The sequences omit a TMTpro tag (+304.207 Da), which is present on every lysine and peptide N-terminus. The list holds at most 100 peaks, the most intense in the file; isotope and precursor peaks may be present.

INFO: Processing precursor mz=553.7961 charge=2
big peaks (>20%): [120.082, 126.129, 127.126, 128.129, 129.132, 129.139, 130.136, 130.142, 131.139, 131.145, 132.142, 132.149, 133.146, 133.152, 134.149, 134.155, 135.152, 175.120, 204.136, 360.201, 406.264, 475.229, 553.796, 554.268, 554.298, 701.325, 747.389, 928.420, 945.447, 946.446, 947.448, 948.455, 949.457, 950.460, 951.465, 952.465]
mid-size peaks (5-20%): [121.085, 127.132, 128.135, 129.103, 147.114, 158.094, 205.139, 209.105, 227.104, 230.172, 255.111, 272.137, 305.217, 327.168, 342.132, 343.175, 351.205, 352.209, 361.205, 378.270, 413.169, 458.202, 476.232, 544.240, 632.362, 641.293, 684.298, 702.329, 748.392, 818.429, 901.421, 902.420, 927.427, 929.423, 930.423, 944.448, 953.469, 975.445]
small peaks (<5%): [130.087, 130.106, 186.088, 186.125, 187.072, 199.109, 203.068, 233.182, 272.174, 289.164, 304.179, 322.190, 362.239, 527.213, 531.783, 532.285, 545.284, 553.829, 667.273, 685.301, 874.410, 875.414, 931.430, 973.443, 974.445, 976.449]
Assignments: y1 175.120, y2 289.164, y3 360.201, y4 475.229, y6 701.325, b1 406.264, b3 632.362, b4 747.389, b5 818.429, y1-NH3 158.094, y2-NH3 272.137, y3-NH3 343.175, y4-NH3 458.202, y6-NH3 684.298, a1 378.270, precursor-NH3²⁺ 545.284, precursor²⁺ 553.796, int PED 342.132, int PEDA 413.169, int PEDAN 527.213, whole tag 305.217, reporter ion 126.129, reporter ion 127.126, reporter ion 127.132, reporter ion 128.129, reporter ion 128.135, reporter ion 129.132, reporter ion 129.139, reporter ion 130.136, reporter ion 130.142, reporter ion 131.139, reporter ion 131.145, reporter ion 132.142, reporter ion 132.149, reporter ion 133.146, reporter ion 133.152, reporter ion 134.149, reporter ion 134.155, reporter ion 135.152, y3 13C 361.205, y4 13C 476.232, precursor²⁺ 13C 554.298, y6-NH3 13C 685.301, y6 13C 702.329, b4 13C 748.392
Best hit: TPEDANR
Estimated probability: 95%
Modified residues: only the fixed ones
Molecular formula: C39[13C]7H76N12[15N]2O17
Bond coverage: 5 of 6
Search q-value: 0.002
Source protein: Apoptosis-inducing factor 3 (Aifm3, Q3TY86)
Organism: Mus musculus

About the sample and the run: The sample was taken from Mus musculus. The protease used was trypsin. The measurements used Orbitrap Exploris 480 as the mass spectrometer and HCD for fragmentation.